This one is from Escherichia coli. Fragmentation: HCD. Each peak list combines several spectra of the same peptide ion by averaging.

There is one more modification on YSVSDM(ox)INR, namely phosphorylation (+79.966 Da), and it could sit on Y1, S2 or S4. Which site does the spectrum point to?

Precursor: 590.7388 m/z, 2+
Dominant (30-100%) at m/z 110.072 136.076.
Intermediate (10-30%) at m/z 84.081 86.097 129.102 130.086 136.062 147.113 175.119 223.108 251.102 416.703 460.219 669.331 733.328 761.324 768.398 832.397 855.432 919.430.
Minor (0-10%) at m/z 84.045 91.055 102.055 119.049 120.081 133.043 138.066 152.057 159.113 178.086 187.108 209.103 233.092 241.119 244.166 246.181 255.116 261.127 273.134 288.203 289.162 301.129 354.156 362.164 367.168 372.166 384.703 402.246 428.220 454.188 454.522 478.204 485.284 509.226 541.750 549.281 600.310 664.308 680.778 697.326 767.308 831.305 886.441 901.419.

Modification at S4 explains b2 at 251.102 and y6 at 831.305; modification at S2 does not. A modification at S4 accounts for b2 at 251.102 and y6 at 831.305, whereas one at Y1 does not. Assigned site S4: YSVS(ph)DM(ox)INR.

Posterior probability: 99%
Peak identities: 86.097 -> imm. L/I, 136.076 -> imm. Y, 159.113 -> int SV-CO, 175.119 -> y1, 187.108 -> int SV, 223.108 -> a2, 233.092 -> b2-H2O, 251.102 -> b2, 261.127 -> int M(ox)I, 289.162 -> y2, 367.168 -> y6-H3PO4^2, 402.246 -> y3, 416.703 -> y7-H3PO4^2, 460.219 -> y8-H3PO4^2, 485.284 -> y4-CH4SO, 541.750 -> p-H3PO4^2, 549.281 -> y4, 600.310 -> y5-CH4SO, 664.308 -> y5, 733.328 -> y6-H3PO4, 767.308 -> y6-CH4SO, 831.305 -> y6, 832.397 -> y7-H3PO4, 919.430 -> y8-H3PO4